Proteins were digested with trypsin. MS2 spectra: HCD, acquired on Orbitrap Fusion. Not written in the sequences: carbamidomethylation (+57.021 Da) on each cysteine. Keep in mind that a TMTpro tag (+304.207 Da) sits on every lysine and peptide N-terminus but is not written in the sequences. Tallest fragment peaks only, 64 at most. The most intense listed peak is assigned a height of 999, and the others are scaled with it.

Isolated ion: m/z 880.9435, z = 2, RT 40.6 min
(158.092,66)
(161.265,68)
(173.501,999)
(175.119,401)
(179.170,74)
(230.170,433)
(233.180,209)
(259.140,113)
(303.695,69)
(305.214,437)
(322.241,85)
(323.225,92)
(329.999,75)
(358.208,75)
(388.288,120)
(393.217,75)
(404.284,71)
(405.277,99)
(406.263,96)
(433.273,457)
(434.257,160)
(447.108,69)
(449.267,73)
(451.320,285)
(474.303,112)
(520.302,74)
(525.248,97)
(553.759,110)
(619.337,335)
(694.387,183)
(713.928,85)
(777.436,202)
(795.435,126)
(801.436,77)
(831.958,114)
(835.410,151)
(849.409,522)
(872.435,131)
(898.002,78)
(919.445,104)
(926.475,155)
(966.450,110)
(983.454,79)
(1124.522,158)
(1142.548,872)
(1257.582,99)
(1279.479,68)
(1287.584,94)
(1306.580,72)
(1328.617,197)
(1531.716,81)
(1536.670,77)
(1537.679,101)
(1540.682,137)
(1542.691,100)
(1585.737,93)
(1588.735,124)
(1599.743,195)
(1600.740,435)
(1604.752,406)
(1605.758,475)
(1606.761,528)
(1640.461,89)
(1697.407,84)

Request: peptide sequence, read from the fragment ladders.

The precursor sits at m/z 880.9435 with charge 2+, so the neutral mass is 1759.872 Da.

y ladder as read from the C-terminus, with water plus a proton (19.018) as the base:
y1 175.119: +156.101 = R
y 474.303: +299.184 = residues left unassigned
y 694.387: +220.084 = possibly G + Y (order not shown)
y 795.435: +101.048 = T
y 926.475: +131.040 = M
y 1142.548: +216.073 = possibly D + T, or E + S (order not shown)
y 1257.582: +115.034 = D
y 1328.617: +71.035 = A
Mass difference, last y ion to MH+: 432.26 = Q with the terminal +304.21

We read the b series from the N-terminus, starting from a proton (1.007):
b1 433.273: +432.266 = Q with the terminal +304.21
b 619.337: +186.064 = possibly W, or A + D, or E + G (order not shown)
b 835.410: +216.073 = possibly D + T, or E + S (order not shown)
b 966.450: +131.040 = M
b 1124.522: +158.072 = possibly A + S, or G + T (order not shown)
b 1287.584: +163.062 = Y

Given the precursor mass, the b ion at 1124.522 and the y ion at 694.387 break bonds that are 57.02 apart: G

That gives QAD{216.073}MTGY{299.184}R; these steps do not settle the rest.

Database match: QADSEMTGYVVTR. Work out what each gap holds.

SE accounts for the 216.073 gap (calc. 216.075).
VVT accounts for the 299.184 gap (calc. 299.185).
The peptide's calculated mass is 1759.874 Da.

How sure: very high, 99%
Ion assignments: 158.092 (y1-NH3); 175.119 (y1); 259.140 (y2-NH3); 305.214 (cleaved tag); 358.208 (y3-NH3); 405.277 (a1); 433.273 (b1); 474.303 (y4); 619.337 (b3); 694.387 (y6); 795.435 (y7); 835.410 (b5); 872.435 (precursor-NH3++); 926.475 (y8); 966.450 (b6); 1124.522 (b8); 1142.548 (y10); 1257.582 (y11); 1287.584 (b9); 1328.617 (y12)